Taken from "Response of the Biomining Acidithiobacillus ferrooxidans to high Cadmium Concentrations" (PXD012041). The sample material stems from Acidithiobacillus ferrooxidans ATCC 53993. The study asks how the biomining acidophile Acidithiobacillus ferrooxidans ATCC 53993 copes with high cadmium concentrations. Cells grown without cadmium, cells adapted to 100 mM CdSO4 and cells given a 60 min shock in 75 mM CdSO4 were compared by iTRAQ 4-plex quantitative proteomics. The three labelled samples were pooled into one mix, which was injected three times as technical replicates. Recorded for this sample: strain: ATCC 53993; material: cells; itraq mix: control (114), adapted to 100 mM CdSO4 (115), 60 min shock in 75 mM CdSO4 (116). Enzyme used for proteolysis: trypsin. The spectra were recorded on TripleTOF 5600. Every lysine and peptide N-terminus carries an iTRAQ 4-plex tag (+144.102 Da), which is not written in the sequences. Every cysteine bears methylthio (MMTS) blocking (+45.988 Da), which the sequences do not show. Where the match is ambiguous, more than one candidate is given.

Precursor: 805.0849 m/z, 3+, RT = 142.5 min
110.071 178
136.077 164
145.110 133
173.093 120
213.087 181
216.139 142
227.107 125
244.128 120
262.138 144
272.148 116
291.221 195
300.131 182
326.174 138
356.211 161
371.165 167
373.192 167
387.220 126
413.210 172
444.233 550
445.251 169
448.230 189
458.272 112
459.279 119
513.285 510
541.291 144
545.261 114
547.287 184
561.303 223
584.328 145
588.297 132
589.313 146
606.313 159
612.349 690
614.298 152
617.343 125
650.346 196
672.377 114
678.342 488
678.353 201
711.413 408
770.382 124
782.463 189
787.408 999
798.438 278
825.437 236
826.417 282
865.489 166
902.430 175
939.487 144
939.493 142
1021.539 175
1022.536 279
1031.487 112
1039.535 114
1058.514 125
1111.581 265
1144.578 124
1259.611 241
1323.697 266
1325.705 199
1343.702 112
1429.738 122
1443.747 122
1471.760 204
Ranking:
1. APAEVVATTGIDLEDPEIWSR (near certain, 99%)
Modifications: only the fixed ones
Theoretical neutral mass: 2412.2295 Da
Precursor error: +1.4 ppm
Matched intensity: 32%
Backbone bonds with an ion: 11 of 20
Taxon: Acidithiobacillus ferrooxidans
Identified fragments: 787.408 -> y(6) | 612.349 -> b(5) | 513.285 -> b(4) | 711.413 -> b(6) | 1259.611 -> y(10) | 561.303 -> y(4) | 782.463 -> b(7) | 448.230 -> y(3) | 902.430 -> y(7) | 865.489 -> b(8)-H2O | 145.110 -> intact tag | 770.382 -> y(6)-NH3 | 1144.578 -> y(9) | 1031.487 -> y(8)